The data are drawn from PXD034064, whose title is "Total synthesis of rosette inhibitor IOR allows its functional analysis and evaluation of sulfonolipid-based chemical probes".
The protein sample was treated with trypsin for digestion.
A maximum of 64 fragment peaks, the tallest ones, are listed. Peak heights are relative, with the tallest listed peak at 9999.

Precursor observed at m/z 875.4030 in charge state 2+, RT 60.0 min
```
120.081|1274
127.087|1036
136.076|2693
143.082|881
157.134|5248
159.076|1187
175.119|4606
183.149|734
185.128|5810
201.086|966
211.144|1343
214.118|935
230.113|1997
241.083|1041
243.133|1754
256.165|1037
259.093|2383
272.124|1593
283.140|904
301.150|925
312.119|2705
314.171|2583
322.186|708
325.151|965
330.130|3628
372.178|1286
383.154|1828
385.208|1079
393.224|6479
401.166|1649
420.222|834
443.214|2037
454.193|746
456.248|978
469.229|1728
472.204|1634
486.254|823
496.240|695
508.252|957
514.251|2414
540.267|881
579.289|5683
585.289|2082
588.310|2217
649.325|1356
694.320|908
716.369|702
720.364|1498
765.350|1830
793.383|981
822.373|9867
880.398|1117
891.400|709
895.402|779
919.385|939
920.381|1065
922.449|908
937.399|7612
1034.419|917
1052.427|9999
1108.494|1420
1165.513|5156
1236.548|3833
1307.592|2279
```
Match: ALEEAAIDN(deam)GADADAFR
P(correct): 99%
Close rivals: none found
Elemental formula: C73H112N20O30
Theoretical neutral mass: 1748.7853 Da
Error: +3.5 ppm
Share of listed intensity explained: 76%
Backbone bonds with an ion: 15 of 16
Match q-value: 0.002
Species: Salpingoeca rosetta
Stretches of unproven order: A1-L2
Marked peaks:
y1: 175.119
y2: 322.186
y3: 393.224
y4: 508.252
y5: 579.289
y6: 694.320
y7: 765.350
y8: 822.373
y9: 937.399
y10: 1052.427
y11: 1165.513
y12: 1236.548
y13: 1307.592
b2: 185.128
b3: 314.171
b4: 443.214
b5: 514.251
b6: 585.289
y9-H2O: 919.385
y9-NH3: 920.381
y10-H2O: 1034.419
b5-H2O: 496.240
a2: 157.134
a5: 486.254
internal-AA: 143.082
internal-EA: 201.086
internal-EE-H2O: 241.083
internal-LE: 243.133
internal-AAI: 256.165
internal-EE: 259.093
internal-EAA: 272.124
internal-EEA-H2O: 312.119
internal-EEA: 330.130
internal-LEE: 372.178
internal-EAAI: 385.208
internal-EEAA: 401.166
F immonium: 120.081